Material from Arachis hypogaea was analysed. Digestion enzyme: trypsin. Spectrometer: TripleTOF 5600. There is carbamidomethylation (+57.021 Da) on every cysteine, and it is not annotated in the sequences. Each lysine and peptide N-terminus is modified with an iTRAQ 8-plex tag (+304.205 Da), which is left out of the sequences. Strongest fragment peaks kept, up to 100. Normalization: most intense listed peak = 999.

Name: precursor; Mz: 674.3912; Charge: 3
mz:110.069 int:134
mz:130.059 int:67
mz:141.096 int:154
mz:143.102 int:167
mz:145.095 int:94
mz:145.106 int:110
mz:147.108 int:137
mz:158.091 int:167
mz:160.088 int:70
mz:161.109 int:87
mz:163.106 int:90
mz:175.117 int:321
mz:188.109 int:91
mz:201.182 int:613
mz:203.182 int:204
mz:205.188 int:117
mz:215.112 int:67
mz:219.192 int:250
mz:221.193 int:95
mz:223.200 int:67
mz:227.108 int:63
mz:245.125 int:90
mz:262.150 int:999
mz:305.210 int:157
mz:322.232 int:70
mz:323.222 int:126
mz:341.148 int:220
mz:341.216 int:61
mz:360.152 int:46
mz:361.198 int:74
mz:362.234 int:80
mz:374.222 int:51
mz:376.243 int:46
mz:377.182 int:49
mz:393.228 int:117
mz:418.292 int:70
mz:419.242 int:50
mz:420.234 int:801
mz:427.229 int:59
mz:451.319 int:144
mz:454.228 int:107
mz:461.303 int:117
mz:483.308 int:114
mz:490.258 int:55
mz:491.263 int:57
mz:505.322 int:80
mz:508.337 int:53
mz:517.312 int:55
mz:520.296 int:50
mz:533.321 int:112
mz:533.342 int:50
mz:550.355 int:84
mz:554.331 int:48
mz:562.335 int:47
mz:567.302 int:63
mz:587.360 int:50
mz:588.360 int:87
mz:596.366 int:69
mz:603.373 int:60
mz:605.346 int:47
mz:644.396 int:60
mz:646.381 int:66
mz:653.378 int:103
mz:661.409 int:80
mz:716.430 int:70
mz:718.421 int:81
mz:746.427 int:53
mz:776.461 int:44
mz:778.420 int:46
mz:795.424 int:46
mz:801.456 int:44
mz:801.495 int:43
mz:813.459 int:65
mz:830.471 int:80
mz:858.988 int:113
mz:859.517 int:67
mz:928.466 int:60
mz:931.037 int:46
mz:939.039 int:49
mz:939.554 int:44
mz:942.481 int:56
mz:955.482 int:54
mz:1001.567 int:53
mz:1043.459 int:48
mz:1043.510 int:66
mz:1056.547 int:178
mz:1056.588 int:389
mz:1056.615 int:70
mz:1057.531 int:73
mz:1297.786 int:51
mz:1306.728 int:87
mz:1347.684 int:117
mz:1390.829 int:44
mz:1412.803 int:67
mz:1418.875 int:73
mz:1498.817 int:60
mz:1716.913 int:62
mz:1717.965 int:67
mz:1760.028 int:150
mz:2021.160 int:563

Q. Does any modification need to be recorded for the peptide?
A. No, nothing to report.

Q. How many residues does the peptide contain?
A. It contains 12 residues.

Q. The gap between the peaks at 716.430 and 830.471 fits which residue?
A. The distance between the peaks is 114.041, which fits the residue mass of asparagine (N), 114.043.

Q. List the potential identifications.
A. DLKPENLLLDSR
ID confidence: 0.90

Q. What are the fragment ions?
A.
y1-NH3: 158.091
y1: 175.117
y2-NH3: 245.125
y2: 262.150
intact tag: 305.210
NLL internal: 341.216
y3-NH3: 360.152
y3: 377.182
b1: 420.234
PENL internal: 454.228
b3++: 483.308
y4: 490.258
a2: 505.322
b2: 533.321
b5-H2O++: 587.360
b5++: 596.366
b6++: 653.378
y6: 716.430
y11++: 801.495
y7-NH3: 813.459
y7: 830.471
y8-NH3: 942.481
y9: 1056.588
b10: 1760.028